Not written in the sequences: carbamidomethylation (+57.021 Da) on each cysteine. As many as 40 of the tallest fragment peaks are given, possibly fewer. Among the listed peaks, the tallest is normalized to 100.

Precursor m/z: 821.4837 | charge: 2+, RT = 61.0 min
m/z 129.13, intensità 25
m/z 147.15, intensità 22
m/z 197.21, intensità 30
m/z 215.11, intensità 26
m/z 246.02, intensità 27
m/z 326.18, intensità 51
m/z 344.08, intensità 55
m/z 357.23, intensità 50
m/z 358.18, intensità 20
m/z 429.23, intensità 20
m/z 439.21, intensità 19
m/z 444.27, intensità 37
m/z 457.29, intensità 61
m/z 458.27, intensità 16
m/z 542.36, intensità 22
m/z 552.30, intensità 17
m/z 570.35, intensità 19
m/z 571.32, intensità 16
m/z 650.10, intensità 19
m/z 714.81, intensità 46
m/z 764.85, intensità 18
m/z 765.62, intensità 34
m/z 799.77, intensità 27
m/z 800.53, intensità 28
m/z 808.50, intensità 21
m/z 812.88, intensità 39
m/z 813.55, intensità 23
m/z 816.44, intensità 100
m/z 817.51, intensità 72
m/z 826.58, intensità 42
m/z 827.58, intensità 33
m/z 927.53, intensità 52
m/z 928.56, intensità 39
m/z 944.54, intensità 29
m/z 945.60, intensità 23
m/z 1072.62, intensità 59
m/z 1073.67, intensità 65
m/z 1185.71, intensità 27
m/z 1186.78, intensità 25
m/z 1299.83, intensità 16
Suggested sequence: LTELLKQPQFSPLK
Posterior probability: 99%
Modifications: none | Chemical formula: C77H128N18O21 | Calculated mass: 1640.9501 Da | Mass error: +1.6 ppm | Explained intensity: 69% | Protein match: ATP synthase subunit alpha (atpA, A9W2R3) | Residues: 424-437 | Protein's organism: Methylorubrum extorquens | Measured neutral mass: 1640.953 Da | Residues the ladder does not order: P8-F10, P12-L13
Matched peaks: y1 at 147.15 | y3 at 357.23 | y4 at 444.27 | y7 at 816.44 | y8 at 944.54 | y9 at 1072.62 | y10 at 1185.71 | y11²⁺ at 650.10 | y12²⁺ at 714.81 | y13²⁺ at 764.85 | b2 at 215.11 | b3 at 344.08 | b4 at 457.29 | b5 at 570.35 | b7 at 826.58 | y1-H2O at 129.13 | y8-NH3 at 927.53 | b2-H2O at 197.21 | b3-H2O at 326.18 | b4-H2O at 439.21 | b5-H2O at 552.30 | b7-H2O at 808.50 | a4 at 429.23 | a5 at 542.36 | precursor-H2O²⁺ at 812.88 | b4 iso1 at 458.27 | y10 iso1 at 1186.78

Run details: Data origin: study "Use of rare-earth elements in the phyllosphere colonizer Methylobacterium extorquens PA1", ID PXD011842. The sample was prepared from Methylorubrum extorquens PA1. Conditions of this sample: strain: PA1; material: bacterial cells. Digestion enzyme: trypsin. Tandem mass spectra were obtained on Orbitrap Fusion by means of HCD fragmentation. Fragment m/z values are accurate only to about 0.5.